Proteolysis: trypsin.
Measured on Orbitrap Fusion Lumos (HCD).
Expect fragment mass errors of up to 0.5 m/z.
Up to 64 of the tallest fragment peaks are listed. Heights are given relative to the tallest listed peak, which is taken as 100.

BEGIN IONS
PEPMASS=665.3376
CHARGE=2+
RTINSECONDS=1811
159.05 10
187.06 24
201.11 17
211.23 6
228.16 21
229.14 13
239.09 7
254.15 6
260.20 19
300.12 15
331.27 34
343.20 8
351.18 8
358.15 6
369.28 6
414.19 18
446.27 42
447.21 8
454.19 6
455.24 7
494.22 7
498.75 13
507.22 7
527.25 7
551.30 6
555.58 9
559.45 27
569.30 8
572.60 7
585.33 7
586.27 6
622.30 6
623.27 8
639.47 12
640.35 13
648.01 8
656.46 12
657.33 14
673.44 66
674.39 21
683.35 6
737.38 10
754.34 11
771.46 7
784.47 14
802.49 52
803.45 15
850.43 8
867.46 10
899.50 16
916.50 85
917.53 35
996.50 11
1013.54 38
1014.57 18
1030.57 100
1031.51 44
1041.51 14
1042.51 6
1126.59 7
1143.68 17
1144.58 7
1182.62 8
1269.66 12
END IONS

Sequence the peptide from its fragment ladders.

A precursor at m/z 665.3376 with charge 2+ means a neutral mass of 1328.661 Da.

y-ion series, C-terminus onward, starting at 19.018 (water plus a proton):
y2 260.20: +241.18 = possibly K/Q + L/I (order not shown)
y3 331.27: +71.07 = A
y4 446.27: +115.00 = D
y5 559.45: +113.18 = L/I
y6 673.44: +113.99 = N
y7 802.49: +129.05 = E
y8 916.50: +114.01 = N
y9 1030.57: +114.07 = N
y10 1143.68: +113.11 = L/I
Last y ion to whole peptide (MH+): 185.99 = possibly W, or A + D, or E + G, or S + V (order not shown)

With a proton (1.007) as the starting point, the b ladder from the N-terminus reads:
b 187.06: +186.05 = possibly W, or A + D, or E + G, or S + V (order not shown)
b 300.12: +113.06 = L/I
b 414.19: +114.07 = N
b 657.33: +243.14 = possibly D + K/Q, or E + N, or G + W, or R + S (order not shown)
b 771.46: +114.13 = N

What the steps support is [186.05]LNNENLDA[241.18]; they leave the rest open. Read L as L or I.

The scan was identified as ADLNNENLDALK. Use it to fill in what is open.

186.05: AD, 186.064 by calculation
241.18: LK, 241.179 by calculation
Total: 1328.657 Da calculated, 1328.661 Da from the precursor.

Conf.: firm
Assigned peaks: 159.05 a2, 187.06 b2, 260.20 y2, 300.12 b3, 331.27 y3, 414.19 b4, 446.27 y4, 447.21 y4 13C, 559.45 y5, 572.60 y10++, 640.35 b6-NH3, 656.46 precursor-H2O++, 657.33 b6, 673.44 y6, 674.39 y6 13C, 754.34 b7-NH3, 771.46 b7, 784.47 y7-H2O, 802.49 y7, 803.45 y7 13C, 867.46 b8-NH3, 899.50 y8-NH3, 916.50 y8, 917.53 y8 13C, 1013.54 y9-NH3, 1014.57 y9-NH3 13C, 1030.57 y9, 1031.51 y9 13C, 1126.59 y10-NH3, 1143.68 y10, 1144.58 y10 13C